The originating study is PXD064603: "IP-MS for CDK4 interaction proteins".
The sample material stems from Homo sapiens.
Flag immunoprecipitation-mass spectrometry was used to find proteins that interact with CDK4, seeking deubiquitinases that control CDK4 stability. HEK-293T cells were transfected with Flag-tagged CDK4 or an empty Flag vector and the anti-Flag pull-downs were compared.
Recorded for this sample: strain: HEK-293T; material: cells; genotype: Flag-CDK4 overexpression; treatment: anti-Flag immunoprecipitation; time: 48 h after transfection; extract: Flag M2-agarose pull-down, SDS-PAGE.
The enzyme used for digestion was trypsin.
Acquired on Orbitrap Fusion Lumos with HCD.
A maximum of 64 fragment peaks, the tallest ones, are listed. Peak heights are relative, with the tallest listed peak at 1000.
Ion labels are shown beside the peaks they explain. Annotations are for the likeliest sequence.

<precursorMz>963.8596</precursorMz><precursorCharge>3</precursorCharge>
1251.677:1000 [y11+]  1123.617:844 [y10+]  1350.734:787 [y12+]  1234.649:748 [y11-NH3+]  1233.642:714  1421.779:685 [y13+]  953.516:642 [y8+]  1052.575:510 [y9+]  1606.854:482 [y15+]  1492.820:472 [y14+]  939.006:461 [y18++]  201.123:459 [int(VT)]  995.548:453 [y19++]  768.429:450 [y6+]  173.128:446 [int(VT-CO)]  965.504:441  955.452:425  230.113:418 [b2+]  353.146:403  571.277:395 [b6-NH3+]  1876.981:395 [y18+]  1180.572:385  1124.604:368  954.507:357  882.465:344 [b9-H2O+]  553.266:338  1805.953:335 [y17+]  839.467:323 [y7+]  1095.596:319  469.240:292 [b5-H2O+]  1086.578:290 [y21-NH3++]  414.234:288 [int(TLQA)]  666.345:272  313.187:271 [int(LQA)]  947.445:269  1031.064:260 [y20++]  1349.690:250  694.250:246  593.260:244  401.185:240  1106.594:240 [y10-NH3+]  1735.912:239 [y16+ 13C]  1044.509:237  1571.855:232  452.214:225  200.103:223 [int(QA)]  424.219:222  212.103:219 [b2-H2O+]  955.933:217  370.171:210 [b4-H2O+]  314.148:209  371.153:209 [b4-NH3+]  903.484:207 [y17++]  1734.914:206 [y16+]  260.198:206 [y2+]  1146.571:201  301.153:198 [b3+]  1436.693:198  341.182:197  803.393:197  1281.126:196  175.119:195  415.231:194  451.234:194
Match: QTASVTLQAIAAQNAAVQAVNAH[Carbamidomethyl]SNILK (0.70)